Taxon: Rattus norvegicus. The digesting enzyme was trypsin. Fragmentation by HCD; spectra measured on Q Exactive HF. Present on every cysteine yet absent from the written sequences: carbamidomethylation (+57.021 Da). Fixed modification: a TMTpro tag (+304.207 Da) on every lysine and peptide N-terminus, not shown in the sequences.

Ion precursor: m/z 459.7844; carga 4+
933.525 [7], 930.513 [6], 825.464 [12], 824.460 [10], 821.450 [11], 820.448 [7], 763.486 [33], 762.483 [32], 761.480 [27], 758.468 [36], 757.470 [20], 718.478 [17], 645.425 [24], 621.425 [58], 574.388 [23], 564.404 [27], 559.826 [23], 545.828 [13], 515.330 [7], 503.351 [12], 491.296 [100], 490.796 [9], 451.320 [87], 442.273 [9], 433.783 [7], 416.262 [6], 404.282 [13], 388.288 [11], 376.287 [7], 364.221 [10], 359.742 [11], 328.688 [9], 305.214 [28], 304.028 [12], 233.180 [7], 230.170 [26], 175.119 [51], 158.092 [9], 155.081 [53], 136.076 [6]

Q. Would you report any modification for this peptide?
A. The answer is no.

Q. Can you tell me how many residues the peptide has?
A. It has 8 residues.

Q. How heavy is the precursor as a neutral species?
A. Take the m/z, subtract 1.00728, multiply what remains by 4, and you get 1835.108 Da.

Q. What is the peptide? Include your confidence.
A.
- KEDHPGIK [99%]

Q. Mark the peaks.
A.
- b3²⁺, 491.296
- y1, 451.320
- y3, 621.425
- cleaved tag, 305.214
- y2, 564.404
- b4²⁺, 559.826
- y4, 718.478
- y4²⁺, 359.742
- b2²⁺, 433.783

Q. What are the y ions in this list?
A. y1, y2, y3 and y4.

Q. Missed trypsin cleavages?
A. The chain stayed uncut after K1, which makes 1.

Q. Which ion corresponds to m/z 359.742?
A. The peak at m/z 359.742 belongs to y4²⁺, i.e. the last 4 residues (PGIK), charge 2+.